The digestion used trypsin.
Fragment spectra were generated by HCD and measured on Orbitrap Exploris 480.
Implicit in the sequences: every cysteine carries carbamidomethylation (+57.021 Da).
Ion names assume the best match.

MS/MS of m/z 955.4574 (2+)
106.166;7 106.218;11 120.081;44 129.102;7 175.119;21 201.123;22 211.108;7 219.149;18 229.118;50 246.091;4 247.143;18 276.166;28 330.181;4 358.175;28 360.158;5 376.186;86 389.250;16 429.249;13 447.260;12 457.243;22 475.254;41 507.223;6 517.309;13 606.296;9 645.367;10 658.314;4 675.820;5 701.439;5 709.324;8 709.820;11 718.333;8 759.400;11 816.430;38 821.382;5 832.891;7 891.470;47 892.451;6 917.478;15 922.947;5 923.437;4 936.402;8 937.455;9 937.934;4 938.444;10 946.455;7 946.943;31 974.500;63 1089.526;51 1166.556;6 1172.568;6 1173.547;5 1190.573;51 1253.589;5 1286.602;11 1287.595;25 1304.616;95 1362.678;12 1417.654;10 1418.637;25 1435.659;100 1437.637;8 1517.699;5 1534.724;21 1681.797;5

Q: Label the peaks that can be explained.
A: y1 at 175.119, y2 at 276.166, y3 at 389.250, y4 at 517.309, y5 at 645.367, y7 at 816.430, y8 at 917.478, y9 at 974.500, y10 at 1089.526, y11 at 1190.573, y12 at 1304.616, y13 at 1435.659, y13++ at 718.333, y14 at 1534.724, y15 at 1681.797, b2 at 229.118, b3 at 376.186, b4 at 475.254, b5 at 606.296, b7 at 821.382, y11-H2O at 1172.568, y11-NH3 at 1173.547, y12-H2O at 1286.602, y12-NH3 at 1287.595, y13-H2O at 1417.654, y13-NH3 at 1418.637, y13-H2O++ at 709.324, y13-NH3++ at 709.820, y14-NH3 at 1517.699, y15-NH3++ at 832.891, b2-H2O at 211.108, b3-H2O at 358.175, b4-H2O at 457.243, a2 at 201.123, a4 at 447.260, precursor-H2O++ at 946.455, precursor-NH3++ at 946.943, internal VF-CO at 219.149, internal MN at 246.091, internal VF at 247.143, F immonium at 120.081

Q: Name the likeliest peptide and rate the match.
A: EVFVMNTDGTGNQQITR
Chance of being right: 99%

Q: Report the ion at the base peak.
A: Ion: y13. m/z: 1435.659. Corresponds to the last 13 residues (MNTDGTGNQQITR), charge 1+.

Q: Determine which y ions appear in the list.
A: y1, y2, y3, y4, y5, y7, y8, y9, y10, y11, y12, y13, y14 and y15.

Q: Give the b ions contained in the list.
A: b2, b3, b4, b5 and b7.